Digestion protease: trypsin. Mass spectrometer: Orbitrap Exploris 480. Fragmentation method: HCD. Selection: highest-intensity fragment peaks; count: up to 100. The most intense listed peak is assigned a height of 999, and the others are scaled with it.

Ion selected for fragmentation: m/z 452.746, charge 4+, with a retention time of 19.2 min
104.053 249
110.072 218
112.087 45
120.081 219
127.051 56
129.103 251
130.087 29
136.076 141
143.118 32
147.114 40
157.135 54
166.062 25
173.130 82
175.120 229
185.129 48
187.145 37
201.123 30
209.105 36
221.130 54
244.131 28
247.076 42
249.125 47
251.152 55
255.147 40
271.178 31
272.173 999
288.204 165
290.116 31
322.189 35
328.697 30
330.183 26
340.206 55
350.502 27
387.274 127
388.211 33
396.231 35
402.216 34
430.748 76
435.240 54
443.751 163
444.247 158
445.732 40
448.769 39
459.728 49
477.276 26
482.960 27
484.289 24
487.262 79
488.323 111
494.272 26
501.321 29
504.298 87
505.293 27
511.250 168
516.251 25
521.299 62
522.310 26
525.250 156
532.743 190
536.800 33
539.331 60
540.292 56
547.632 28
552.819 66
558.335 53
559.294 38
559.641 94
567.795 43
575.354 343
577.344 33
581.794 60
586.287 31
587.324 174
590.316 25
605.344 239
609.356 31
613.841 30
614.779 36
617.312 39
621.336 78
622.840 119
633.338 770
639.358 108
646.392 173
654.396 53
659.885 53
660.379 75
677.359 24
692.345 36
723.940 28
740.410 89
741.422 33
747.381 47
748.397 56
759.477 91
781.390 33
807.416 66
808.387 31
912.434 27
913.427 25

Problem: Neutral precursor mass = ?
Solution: In daltons, 1806.955, from (m/z − 1.00728) × 4.

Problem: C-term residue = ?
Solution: Arginine (R).

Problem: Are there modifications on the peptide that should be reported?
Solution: No, there is none to report.

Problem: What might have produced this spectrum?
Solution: MDDKTLHAHLASTVLR
Match confidence: almost certain, 99%

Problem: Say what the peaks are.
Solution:
104.053 → Imm-M
110.072 → Imm-H
112.087 → Imm-R-17
175.120 → y1
247.076 → b2
271.178 → y2-17
288.204 → y2
322.189 → int LHA
350.502 → b9^3
387.274 → y3
448.769 → y8^2
482.960 → y13^3
484.289 → y9^2
488.323 → y4
516.251 → b9-18^2
521.299 → y14^3
525.250 → b9^2
552.819 → y10^2
558.335 → y5-17
559.641 → y15^3
575.354 → y5
581.794 → b10^2
609.356 → y11^2
617.312 → b11^2
646.392 → y6
659.885 → y12^2
723.940 → y13^2
759.477 → y7
912.434 → b8

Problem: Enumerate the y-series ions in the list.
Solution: y1, y2, y3, y4, y5, y6, y7, y8, y9, y10, y11, y12, y13, y14 and y15.

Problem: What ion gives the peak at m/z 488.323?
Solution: The peak at m/z 488.323 comes from y4, that is, the last 4 residues (TVLR), charge 1+.

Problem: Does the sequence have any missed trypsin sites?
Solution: 1 (after K4).